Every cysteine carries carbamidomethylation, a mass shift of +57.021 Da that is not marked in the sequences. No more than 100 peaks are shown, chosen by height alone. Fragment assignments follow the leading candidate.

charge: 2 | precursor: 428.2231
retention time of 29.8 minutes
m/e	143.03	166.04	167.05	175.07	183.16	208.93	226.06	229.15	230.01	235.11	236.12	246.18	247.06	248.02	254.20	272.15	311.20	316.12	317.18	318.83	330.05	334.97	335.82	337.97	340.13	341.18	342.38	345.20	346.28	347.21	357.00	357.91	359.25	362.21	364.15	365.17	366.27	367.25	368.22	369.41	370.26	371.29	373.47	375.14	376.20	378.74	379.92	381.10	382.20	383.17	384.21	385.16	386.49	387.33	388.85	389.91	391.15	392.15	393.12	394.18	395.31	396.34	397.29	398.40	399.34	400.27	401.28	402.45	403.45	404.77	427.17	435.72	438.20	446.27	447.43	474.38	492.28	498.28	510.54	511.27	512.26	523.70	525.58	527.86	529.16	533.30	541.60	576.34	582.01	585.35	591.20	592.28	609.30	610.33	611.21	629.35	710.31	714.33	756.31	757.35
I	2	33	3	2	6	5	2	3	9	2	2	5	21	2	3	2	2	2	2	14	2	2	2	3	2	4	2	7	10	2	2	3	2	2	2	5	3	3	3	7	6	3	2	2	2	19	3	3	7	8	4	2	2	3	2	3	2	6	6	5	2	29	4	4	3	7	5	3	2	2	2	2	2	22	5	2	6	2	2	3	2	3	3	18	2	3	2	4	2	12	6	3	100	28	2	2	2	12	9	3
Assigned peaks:
- 175.07: y1
- 246.18: y2
- 345.20: y3
- 446.27: y4
- 609.30: y5
- 756.31: y6
- 378.74: y6++
- 247.06: b2
- 511.27: b4
- 230.01: b2-NH3
- 392.15: b3-H2O
- 382.20: a3
- 447.43: y4 isotope
- 757.35: y6 isotope
Match: VM[Oxidation]YTVAR
Estimated probability: 0.99
Not ruled out: n/a
Elemental formula: C37H62N10O11S
Explained intensity: 36%
Bond coverage: 6 of 6
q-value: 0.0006

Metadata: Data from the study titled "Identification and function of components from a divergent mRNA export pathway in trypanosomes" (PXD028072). Species: Trypanosoma cruzi Dm28c. Sample details: strain: Dm28c; genotype: wild type. The proteins underwent trypsin digestion. Mass spectrometer used: LTQ Orbitrap XL ETD. Fragment m/z values are accurate only to about 0.5.